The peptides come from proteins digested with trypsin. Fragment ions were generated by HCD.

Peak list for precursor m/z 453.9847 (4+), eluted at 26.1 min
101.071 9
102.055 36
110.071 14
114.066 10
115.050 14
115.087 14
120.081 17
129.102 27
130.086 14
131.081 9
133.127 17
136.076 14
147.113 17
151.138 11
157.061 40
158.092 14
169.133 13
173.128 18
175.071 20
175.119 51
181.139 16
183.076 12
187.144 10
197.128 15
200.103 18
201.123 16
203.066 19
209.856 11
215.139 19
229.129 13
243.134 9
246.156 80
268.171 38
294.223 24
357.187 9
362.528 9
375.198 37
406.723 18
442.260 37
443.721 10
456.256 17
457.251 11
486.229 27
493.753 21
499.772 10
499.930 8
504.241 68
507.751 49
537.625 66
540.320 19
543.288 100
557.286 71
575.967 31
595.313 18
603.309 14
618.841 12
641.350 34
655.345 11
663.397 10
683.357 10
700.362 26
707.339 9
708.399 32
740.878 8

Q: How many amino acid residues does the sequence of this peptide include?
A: Residues: 15.

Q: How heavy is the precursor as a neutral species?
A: That works out to 1811.910 Da: (m/z − 1.00728) × 4.

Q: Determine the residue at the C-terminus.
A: R (arginine).

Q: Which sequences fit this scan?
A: SDLEERRQVPVEEAR
Probability correct: 0.99

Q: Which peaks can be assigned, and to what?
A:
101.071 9 imm. Q
102.055 36 imm. E
110.071 14 n/a
114.066 10 n/a
115.050 14 n/a
115.087 14 n/a
120.081 17 n/a
129.102 27 n/a
130.086 14 n/a
131.081 9 n/a
133.127 17 n/a
136.076 14 n/a
147.113 17 n/a
151.138 11 n/a
157.061 40 n/a
158.092 14 y1-NH3
169.133 13 int VP-CO
173.128 18 n/a
175.071 20 a2
175.119 51 y1
181.139 16 n/a
183.076 12 n/a
187.144 10 n/a
197.128 15 int VP
200.103 18 n/a
201.123 16 n/a
203.066 19 b2
209.856 11 n/a
215.139 19 int LE-CO
229.129 13 y2-NH3
243.134 9 int LE
246.156 80 y2
268.171 38 n/a
294.223 24 n/a
357.187 9 y3-H2O
362.528 9 n/a
375.198 37 y3
406.723 18 n/a
442.260 37 n/a
443.721 10 b7++
456.256 17 n/a
457.251 11 n/a
486.229 27 y4-H2O
493.753 21 n/a
499.772 10 n/a
499.930 8 y12+++
504.241 68 y4
507.751 49 b8++
537.625 66 y13+++
540.320 19 n/a
543.288 100 n/a
557.286 71 b9++
575.967 31 y14+++
595.313 18 n/a
603.309 14 y5
618.841 12 n/a
641.350 34 n/a
655.345 11 b11++
663.397 10 n/a
683.357 10 n/a
700.362 26 y6
707.339 9 n/a
708.399 32 n/a
740.878 8 y12-NH3++